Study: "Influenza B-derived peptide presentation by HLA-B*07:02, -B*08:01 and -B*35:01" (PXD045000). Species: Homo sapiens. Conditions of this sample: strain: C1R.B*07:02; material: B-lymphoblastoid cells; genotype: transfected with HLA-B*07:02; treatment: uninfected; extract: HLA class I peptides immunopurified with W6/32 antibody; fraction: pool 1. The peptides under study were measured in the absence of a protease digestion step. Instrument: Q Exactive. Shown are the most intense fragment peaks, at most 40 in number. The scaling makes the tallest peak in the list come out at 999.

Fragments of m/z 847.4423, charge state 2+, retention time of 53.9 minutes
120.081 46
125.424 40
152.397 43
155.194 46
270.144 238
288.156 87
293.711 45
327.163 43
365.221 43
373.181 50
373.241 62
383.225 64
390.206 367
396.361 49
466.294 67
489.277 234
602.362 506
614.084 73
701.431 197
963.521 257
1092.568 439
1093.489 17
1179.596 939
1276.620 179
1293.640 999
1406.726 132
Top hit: VSTLNSEDFVLVSRQ
Confidence: very strong
Modified residues: none | Elemental formula: C73H120N20O26 | Calculated mass: 1692.8683 Da | Mass error: +1.1 ppm | Matched intensity: 90% | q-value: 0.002 | Order taken from the database: V1-T3, D8-F9, S13-Q15
Assigned peaks:
120.08  F immonium
270.14  b3-H2O
288.16  b3
373.18  y3-NH3
383.23  b4-H2O
390.21  y3
489.28  y4
602.36  y5
701.43  y6
963.52  y8
1092.57  y9
1179.60  y10
1276.62  y11-NH3
1293.64  y11
1406.73  y12